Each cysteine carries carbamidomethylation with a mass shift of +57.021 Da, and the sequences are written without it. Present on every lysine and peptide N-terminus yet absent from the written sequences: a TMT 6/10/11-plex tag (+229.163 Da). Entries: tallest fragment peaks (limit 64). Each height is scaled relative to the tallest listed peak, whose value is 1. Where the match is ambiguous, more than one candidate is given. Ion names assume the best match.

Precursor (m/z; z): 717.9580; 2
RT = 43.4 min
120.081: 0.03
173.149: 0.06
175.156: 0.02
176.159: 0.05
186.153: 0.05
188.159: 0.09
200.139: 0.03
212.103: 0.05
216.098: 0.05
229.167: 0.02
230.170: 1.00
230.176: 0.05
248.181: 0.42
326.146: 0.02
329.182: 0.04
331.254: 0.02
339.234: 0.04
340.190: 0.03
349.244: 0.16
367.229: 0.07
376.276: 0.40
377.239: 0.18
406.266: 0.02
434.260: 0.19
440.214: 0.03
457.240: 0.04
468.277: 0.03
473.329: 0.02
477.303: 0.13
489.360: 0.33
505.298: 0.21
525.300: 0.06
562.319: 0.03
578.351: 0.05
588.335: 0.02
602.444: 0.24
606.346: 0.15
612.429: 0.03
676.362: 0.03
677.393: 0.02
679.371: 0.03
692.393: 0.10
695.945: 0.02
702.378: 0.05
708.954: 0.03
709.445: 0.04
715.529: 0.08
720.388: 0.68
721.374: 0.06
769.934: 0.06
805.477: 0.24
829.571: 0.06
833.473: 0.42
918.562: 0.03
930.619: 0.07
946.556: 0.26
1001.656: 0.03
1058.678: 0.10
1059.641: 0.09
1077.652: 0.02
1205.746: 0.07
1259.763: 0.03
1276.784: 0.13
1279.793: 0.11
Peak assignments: 230.17 (cleaved tag); 720.39 (b5); 833.47 (b6); 376.28 (y1); 489.36 (y2); 946.56 (b7); 805.48 (a6); 602.44 (y3); 505.30 (b3); 434.26 (b2); 377.24 (b1); 349.24 (a1); 606.35 (b4); 477.30 (a3); 692.39 (a5); 1058.68 (y8); 1059.64 (b8); 715.53 (y4); 930.62 (y6); 829.57 (y5); 702.38 (b5-H2O); 216.10 (int. TN); 578.35 (a4); 329.18 (int. TNI); 709.45 (precursor-NH3^2); 120.08 (immonium F); 918.56 (a7); 708.95 (precursor-H2O^2); 1001.66 (y7); 406.27 (a2); 588.34 (b4-H2O)
Candidate peptides:
#1 FGATNIILK	very strong, 99%
Modifications: only the fixed ones
Chemical formula: C62[13C]8H117N13[15N]2O16
Theoretical neutral mass: 1433.9012 Da
Backbone bonds with an ion: 8 of 8
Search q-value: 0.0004
Residues whose order the peaks leave open: none

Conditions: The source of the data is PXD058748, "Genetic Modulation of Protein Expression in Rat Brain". This one is from Rattus norvegicus. The sample: material: whole brain. Digest: trypsin. Acquisition details: instrument Orbitrap Fusion, fragmentation HCD.